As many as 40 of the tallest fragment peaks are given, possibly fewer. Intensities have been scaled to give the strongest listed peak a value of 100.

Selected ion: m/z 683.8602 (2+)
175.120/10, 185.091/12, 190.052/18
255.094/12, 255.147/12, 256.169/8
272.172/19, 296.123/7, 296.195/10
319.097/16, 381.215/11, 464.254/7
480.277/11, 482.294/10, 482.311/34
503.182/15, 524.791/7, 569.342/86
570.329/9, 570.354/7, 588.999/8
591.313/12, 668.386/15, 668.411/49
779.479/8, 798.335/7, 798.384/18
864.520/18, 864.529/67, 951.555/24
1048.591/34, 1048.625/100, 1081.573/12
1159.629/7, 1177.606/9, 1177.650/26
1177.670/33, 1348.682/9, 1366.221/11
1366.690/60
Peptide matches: {"[Acetyl]-M[Oxidation]EPSPVVSPLPR": "90%"}
Modified residues: acetylation on the N-terminus and oxidation on M1
Mass error: +7.0 ppm
Cleavages seen: 9 of 11
Observed mass: 1365.706 Da
Order not fixed by the main ion series: P5-V6, P9-L10
Ion assignments: 175.12 is y1 | 272.17 is y2 | 482.31 is y4 | 569.34 is y5 | 668.41 is y6 | 864.53 is y8 | 951.56 is y9 | 1048.63 is y10 | 1177.65 is y11 | 190.05 is b1 | 319.10 is b2 | 503.18 is b4 | 798.38 is b7 | 255.15 is y2-NH3 | 1159.63 is y11-H2O | 255.09 is b2-CH4SO | 1366.69 is prec | 185.09 is internal PS | 296.20 is internal PVV | 381.22 is internal PSPV | 480.28 is internal PSPVV | 570.35 is y5 isotope

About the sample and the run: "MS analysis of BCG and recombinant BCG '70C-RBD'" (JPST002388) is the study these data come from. Sample conditions: organism: Mycobacterium bovis BCG; medium: Sauton medium; extract: SDS-PAGE gel band, in-gel trypsin digest. The proteins had been digested by trypsin. Analysis was carried out on TripleTOF 5600.